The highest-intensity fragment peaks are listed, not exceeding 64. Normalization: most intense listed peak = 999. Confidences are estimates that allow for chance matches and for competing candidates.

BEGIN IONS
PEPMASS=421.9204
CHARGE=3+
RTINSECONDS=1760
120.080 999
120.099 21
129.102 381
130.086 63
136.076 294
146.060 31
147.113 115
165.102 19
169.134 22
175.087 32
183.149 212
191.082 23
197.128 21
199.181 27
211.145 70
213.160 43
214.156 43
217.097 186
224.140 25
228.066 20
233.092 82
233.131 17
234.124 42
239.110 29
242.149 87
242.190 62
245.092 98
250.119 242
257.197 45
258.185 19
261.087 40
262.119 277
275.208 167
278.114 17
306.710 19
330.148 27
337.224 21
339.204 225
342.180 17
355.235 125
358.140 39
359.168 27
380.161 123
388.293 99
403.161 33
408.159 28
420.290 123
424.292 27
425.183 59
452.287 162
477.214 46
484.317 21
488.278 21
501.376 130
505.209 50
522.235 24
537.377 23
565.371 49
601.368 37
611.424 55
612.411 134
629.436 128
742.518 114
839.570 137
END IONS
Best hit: FNYPIQLLKK 0.99
Chemical formula: C62H98N14O14 | Monoisotopic mass: 1262.7387 Da | Precursor error: +0.5 ppm | Measured neutral mass: 1262.739 Da
Peaks accounted for:
m/z 120.080: Imm-F
m/z 129.102: y1-H2O
m/z 130.086: y1-NH3
m/z 136.076: Imm-Y
m/z 147.113: y1
m/z 183.149: PI-CO internal
m/z 211.145: PI internal
m/z 214.156: IQ-CO internal
m/z 234.124: a2
m/z 242.149: IQ internal
m/z 245.092: b2-NH3
m/z 250.119: NY-CO internal
m/z 257.197: y2-H2O
m/z 262.119: b2
m/z 275.208: y2
m/z 278.114: NY internal
m/z 306.710: y5-NH3++
m/z 339.204: PIQ internal
m/z 355.235: IQL internal
m/z 388.293: y3
m/z 408.159: b3-NH3
m/z 420.290: y7++
m/z 425.183: b3
m/z 452.287: PIQL internal
m/z 501.376: y4
m/z 505.209: b4-NH3
m/z 522.235: b4
m/z 565.371: PIQLL internal
m/z 612.411: y5-NH3
m/z 629.436: y5
m/z 742.518: y6
m/z 839.570: y7

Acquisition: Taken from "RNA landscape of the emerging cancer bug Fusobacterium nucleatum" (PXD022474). The sample derives from Fusobacterium nucleatum subsp. nucleatum ATCC 23726. Recorded for this sample: strain: ATCC 23726. Proteolysis: trypsin. MS2 spectra: HCD, acquired on Orbitrap Fusion.